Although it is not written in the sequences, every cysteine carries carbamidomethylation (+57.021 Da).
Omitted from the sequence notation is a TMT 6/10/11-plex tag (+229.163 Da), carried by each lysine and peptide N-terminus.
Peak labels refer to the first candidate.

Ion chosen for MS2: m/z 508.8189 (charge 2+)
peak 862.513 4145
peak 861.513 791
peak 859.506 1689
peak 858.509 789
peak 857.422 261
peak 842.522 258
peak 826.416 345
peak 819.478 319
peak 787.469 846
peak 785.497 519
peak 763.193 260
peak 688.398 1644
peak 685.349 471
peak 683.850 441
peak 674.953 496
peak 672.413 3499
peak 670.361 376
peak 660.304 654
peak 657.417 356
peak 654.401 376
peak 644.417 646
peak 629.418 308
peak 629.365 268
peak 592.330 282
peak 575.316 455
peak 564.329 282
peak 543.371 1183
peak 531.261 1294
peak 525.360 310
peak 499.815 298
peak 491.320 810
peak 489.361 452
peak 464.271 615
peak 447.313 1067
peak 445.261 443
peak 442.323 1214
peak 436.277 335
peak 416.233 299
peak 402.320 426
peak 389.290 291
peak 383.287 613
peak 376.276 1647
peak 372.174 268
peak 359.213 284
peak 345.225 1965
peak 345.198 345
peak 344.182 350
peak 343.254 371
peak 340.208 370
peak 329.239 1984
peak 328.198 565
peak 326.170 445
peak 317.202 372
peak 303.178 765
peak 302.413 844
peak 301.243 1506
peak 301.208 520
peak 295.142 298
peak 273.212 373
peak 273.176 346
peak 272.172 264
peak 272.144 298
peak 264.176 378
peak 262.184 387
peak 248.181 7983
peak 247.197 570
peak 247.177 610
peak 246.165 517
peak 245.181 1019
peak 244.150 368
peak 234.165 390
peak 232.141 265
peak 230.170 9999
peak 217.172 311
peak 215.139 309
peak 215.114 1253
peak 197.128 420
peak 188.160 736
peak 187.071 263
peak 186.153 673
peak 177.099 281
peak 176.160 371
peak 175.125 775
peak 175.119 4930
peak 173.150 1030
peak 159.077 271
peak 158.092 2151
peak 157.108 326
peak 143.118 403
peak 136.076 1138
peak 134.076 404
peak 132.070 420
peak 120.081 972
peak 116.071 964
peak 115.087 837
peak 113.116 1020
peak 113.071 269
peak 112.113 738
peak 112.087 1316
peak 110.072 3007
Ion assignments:
| m/z | ion |
|---|---|
| 175.119 | y1 |
| 232.141 | y2 |
| 345.225 | y3 |
| 575.316 | y5 |
| 688.398 | y6 |
| 329.239 | b1 |
| 442.323 | b2 |
| 543.371 | b3 |
| 672.413 | b4 |
| 785.497 | b5 |
| 842.522 | b6 |
| 157.108 | y1-H2O |
| 158.092 | y1-NH3 |
| 215.114 | y2-NH3 |
| 328.198 | y3-NH3 |
| 525.360 | b3-H2O |
| 654.401 | b4-H2O |
| 301.243 | a1 |
| 644.417 | a4 |
| 499.815 | precursor-H2O++ |
| 326.170 | internal-LTE-H2O |
| 344.182 | internal-LTE |
| 112.087 | imm R-NH3 |
| 230.170 | intact tag |
Potential peptides:
1) VLTELGR | secure
Modifications: only the fixed ones | Formula: C42[13C]4H82N11[15N]O13 | Mass error: +0.4 ppm | Share of listed intensity explained: 40% | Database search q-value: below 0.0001 | Stretches of unproven order: none

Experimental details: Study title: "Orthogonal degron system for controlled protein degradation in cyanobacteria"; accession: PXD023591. The sample under study is from Synechococcus elongatus PCC 7942 = FACHB-805. Sample details: strain: PCC 7942; method: TMT labelling, nanoLC-MS/MS Q Exactive HF-X, HCD DDA; mixed conditions: uninduced, 2 h induced, 4 h induced degron system (3 replicates each). The enzyme used for digestion was trypsin.